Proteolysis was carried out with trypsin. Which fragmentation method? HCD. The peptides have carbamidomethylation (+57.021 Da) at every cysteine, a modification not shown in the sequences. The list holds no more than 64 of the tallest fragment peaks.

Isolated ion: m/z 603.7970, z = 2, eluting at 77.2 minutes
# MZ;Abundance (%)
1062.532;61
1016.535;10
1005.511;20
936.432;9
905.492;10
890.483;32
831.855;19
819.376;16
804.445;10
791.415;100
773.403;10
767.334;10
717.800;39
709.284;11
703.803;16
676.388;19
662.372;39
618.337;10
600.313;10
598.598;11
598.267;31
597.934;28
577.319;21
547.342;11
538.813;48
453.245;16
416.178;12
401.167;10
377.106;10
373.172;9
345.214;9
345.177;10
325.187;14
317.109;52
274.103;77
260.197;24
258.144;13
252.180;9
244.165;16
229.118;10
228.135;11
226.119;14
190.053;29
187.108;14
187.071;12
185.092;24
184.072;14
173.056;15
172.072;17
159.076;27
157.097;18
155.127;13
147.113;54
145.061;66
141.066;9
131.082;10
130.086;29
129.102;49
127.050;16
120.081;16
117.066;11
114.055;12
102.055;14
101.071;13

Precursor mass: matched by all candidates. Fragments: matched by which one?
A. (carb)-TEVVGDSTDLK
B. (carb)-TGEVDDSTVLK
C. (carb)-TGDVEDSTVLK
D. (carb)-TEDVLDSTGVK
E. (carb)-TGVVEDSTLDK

Option C. Per candidate, the matched b and y ions number 6 for A, 7 for B, 11 for C, 4 for D and 4 for E.

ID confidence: almost certain, 99%
Marked peaks:
  102.055 immonium E
  117.066 a1
  129.102 y1-H2O
  130.086 y1-NH3
  145.061 b1
  147.113 y1
  184.072 b2-H2O
  260.197 y2
  317.109 b3
  401.167 internal GDVE
  416.178 b4
  547.342 y5
  662.372 y6
  773.403 y7-H2O
  791.415 y7
  890.483 y8
  1005.511 y9
  1062.532 y10